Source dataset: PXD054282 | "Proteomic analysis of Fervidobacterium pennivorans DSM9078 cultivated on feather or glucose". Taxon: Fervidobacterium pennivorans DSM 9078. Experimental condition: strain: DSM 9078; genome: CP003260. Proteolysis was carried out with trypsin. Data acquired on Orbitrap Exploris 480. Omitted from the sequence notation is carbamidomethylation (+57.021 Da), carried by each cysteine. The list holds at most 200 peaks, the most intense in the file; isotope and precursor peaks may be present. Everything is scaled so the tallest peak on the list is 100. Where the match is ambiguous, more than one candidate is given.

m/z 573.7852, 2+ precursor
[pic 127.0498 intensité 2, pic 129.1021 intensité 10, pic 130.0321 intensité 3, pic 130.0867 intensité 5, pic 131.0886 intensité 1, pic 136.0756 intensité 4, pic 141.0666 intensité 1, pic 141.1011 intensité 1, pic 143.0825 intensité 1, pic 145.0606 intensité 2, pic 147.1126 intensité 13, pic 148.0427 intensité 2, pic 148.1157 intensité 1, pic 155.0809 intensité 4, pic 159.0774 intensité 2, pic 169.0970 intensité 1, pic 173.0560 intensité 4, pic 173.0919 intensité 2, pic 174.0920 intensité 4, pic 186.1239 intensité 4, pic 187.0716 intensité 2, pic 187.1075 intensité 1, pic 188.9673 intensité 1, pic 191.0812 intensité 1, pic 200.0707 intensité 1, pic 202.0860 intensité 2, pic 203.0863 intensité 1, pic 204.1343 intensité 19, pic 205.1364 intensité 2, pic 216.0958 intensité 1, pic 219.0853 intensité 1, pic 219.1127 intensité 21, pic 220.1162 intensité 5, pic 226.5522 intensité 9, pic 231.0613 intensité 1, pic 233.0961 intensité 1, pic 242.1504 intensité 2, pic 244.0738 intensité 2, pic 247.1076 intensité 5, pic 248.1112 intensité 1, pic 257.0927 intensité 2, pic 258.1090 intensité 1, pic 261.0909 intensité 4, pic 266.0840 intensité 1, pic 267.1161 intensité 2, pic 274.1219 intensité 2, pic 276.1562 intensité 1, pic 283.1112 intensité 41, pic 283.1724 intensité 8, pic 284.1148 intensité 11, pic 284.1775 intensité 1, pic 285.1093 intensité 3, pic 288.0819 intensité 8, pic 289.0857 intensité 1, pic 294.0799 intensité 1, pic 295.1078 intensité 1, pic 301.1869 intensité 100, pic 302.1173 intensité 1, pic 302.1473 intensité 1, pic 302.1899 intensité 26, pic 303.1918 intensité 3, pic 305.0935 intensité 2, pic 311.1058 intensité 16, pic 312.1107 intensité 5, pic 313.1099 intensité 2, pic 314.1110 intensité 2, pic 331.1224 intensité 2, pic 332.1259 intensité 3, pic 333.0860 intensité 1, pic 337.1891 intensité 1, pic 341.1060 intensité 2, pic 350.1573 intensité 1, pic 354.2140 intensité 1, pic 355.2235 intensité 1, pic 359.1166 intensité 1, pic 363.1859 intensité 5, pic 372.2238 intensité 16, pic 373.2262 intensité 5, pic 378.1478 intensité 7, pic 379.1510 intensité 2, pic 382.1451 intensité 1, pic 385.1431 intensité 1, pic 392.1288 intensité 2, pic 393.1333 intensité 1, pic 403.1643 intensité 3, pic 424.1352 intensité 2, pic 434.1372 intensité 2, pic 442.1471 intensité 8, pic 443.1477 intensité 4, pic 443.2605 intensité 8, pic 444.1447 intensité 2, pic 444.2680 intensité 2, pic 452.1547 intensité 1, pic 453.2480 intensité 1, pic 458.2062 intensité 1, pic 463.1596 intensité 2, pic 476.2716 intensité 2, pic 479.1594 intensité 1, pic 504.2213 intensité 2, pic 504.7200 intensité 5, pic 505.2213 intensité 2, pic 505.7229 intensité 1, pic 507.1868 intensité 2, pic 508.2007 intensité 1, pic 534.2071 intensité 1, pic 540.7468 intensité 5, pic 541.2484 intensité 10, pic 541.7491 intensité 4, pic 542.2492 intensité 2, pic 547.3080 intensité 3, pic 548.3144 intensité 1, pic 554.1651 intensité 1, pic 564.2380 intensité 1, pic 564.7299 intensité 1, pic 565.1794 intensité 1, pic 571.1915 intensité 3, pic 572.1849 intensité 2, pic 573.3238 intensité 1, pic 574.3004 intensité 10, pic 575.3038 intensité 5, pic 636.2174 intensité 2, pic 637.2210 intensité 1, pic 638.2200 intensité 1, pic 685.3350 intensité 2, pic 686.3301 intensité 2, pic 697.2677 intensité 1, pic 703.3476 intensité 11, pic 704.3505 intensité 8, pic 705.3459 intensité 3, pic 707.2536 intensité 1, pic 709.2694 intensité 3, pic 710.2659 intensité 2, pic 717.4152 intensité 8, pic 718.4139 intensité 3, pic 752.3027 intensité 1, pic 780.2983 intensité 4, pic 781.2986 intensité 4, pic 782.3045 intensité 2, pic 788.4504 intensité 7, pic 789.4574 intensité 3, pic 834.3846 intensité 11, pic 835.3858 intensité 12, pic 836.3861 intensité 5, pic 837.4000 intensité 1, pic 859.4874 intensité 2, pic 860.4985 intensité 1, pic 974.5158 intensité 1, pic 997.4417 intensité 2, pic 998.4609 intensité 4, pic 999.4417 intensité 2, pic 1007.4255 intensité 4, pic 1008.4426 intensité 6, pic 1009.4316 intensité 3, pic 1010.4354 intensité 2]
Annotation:
y1-H2O 129.1021
y1-NH3 130.0867
y1-NH3 isotope 131.0886
a2 145.0606
y1 147.1126
y1 isotope 148.1157
b2 173.0560
y2 276.1562
b3 288.0819
b3 isotope 289.0857
a4 331.1224
b4-H2O 341.1060
b4 359.1166
y3 363.1859
y4 476.2716
y5 547.3080
y5 isotope 548.3144
y7 717.4152
y7 isotope 718.4139
y8 788.4504
y8 isotope 789.4574
y9 859.4874
y9 isotope 860.4985
y10 974.5158
Peptide matches:
1. GDDAAGLAISEK, 90%
PTMs: none
Error: -0.5 ppm
Explained intensity: 13%
Cleavages seen: 9 of 11
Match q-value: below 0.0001
Source protein: Flagellin (Ferpe_1849, H9UEF6)
Residues: 40-51
Taxon: Fervidobacterium pennivorans
Specificity: one end was not made by the enzyme
Stretches of unproven order: G1-D2, G6-L7